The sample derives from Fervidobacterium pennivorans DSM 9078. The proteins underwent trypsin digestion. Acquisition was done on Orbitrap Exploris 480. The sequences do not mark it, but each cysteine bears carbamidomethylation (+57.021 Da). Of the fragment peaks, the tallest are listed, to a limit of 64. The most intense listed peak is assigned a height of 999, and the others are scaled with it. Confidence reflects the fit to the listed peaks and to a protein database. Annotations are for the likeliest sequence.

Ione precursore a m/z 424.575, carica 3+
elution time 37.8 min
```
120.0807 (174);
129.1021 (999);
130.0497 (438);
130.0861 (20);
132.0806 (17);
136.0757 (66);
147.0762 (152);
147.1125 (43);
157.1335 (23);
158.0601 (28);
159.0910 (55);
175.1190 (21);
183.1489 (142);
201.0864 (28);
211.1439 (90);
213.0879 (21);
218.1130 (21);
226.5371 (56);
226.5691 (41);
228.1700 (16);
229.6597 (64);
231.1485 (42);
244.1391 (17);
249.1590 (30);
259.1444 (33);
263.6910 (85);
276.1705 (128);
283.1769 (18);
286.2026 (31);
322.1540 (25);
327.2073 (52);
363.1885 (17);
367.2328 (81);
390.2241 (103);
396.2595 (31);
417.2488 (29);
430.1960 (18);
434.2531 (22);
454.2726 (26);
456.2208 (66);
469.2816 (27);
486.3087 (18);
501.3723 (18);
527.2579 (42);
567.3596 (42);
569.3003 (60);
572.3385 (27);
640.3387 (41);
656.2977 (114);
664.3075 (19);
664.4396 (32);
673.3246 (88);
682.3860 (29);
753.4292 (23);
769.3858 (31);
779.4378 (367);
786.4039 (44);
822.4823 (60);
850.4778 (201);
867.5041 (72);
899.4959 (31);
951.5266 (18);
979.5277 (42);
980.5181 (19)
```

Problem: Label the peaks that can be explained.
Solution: 147.0762 = y1 +Q | 218.1130 = y2 +A | 430.1960 = y4 +PD | 673.3246 = y6 +SR | 786.4039 = y7 +L | 899.4959 = y8 +L | 276.1705 = b2 +FK | 486.3087 = b4 +PL | 130.0497 = y1-NH3 | 201.0864 = y2-NH3 | 656.2977 = y6-NH3 | 769.3858 = y7-NH3 | 979.5277 = y9-NH3 | 259.1444 = b2-NH3 | 469.2816 = b4-NH3 | 456.2208 = internal-SRPD | 567.3596 = internal-PLLSR | 120.0807 = immonium F

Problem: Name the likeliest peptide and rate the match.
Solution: FKPLLSRPDAQ (99%)

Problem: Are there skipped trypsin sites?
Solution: No.

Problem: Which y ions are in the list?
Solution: y1, y2, y4, y6, y7 and y8.

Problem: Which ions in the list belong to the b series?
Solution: b2 and b4.